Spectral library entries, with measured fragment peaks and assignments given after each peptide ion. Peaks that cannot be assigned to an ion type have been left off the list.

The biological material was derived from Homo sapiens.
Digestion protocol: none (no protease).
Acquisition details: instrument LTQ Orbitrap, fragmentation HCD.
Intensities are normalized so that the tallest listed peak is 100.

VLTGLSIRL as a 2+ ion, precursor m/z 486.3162
[132.101 5] = y1
[173.128 7] = int LS-CO
[185.164 57] = a2
[201.123 6] = int LS
[213.159 29] = b2
[215.138 4] = int LT
[272.159 4] = int LTG
[371.232 5] = b4
[427.774 16] = y8-H2O(2+)
[477.309 13] = prec-H2O(2+)
[488.317 17] = y4
[601.404 7] = y5
[658.422 27] = y6
[759.470 100] = y7
[872.553 8] = y8
ID confidence: very strong

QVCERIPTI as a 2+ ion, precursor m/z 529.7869
[132.102 14] = y1
[171.112 5] = int PT-CO
[199.107 9] = int PT
[200.139 17] = a2
[210.123 5] = b2-H2O
[211.107 3] = b2-NH3
[215.138 7] = y2-H2O
[228.133 7] = b2
[233.148 5] = y2
[330.201 16] = y3
[455.232 6] = b8-H2O(2+)
[464.237 5] = b8(2+)
[520.780 100] = prec-H2O(2+)
[599.258 11] = b5-NH3
[599.386 4] = y5
[712.342 29] = b6-NH3
[728.431 5] = y6
[729.367 5] = b6
[831.437 52] = y7
[910.442 15] = b8-NH3
[930.503 5] = y8
ID confidence: very strong

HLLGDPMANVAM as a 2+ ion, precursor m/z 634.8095
[150.058 27] = y1
[171.112 6] = int LG
[186.087 11] = int AN
[186.123 11] = int NV-CO
[214.118 8] = int NV
[221.095 28] = y2
[251.149 11] = b2
[285.154 6] = int ANV
[317.169 9] = b6(2+)
[382.690 13] = b7(2+)
[414.180 7] = int PMAN
[418.209 30] = b8(2+)
[475.226 16] = b9(2+)
[518.270 4] = b5-H2O
[524.764 36] = b10(2+)
[536.279 21] = b5
[764.371 42] = b7
[835.411 40] = b8
[932.430 5] = b9-NH3
[949.453 100] = b9
[1020.523 4] = a10
[1048.519 37] = b10
[1119.557 8] = b11
ID confidence: very strong